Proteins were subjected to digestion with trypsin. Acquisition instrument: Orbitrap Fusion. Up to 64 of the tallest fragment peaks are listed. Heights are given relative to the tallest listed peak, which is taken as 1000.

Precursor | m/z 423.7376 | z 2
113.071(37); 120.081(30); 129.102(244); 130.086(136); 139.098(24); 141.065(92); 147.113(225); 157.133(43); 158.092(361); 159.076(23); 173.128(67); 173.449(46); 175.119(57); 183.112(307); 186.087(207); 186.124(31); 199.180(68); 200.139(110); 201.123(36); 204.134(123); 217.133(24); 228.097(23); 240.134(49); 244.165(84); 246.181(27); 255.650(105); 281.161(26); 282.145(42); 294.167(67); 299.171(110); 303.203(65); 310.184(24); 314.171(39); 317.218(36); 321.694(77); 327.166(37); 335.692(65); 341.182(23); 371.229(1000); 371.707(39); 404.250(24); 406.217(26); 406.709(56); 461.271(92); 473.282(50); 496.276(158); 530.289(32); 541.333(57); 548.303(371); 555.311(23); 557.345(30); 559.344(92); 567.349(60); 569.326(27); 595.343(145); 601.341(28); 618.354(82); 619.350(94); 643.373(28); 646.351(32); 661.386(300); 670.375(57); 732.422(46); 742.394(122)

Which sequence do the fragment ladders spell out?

A precursor at m/z 423.7376 with charge 2+ means a neutral mass of 845.461 Da.

y fragments, read from the C-terminus, starting with one water and one proton (19.018):
y1 147.113: +128.095 = K
y2 204.134: +57.021 = G
y3 303.203: +99.069 = V
y4 404.250: +101.047 = T
y5 461.271: +57.021 = G
y6 548.303: +87.032 = S
y7 661.386: +113.083 = L/I
y8 732.422: +71.036 = A
Remainder from the last y ion to MH+: 114.05 = N

b ions: N-terminus first, starting mass one proton (1.007):
b2 186.087: +185.080 = maybe A + N, or G + Q; order not shown
b3 299.171: +113.084 = L/I

The match is the peptide NALSGTVGK. Its calculated mass is 845.461 Da. These steps cannot tell L from I.

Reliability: 99%
Assignments: 129.102 y(1)-H2O, 130.086 y(1)-NH3, 147.113 y(1), 158.092 a(2), 186.087 b(2), 186.124 y(2)-H2O, 204.134 y(2), 281.161 b(3)-H2O, 282.145 b(3)-NH3, 299.171 b(3), 303.203 y(3), 404.250 y(4), 461.271 y(5), 530.289 y(6)-H2O, 548.303 y(6), 643.373 y(7)-H2O, 661.386 y(7), 732.422 y(8)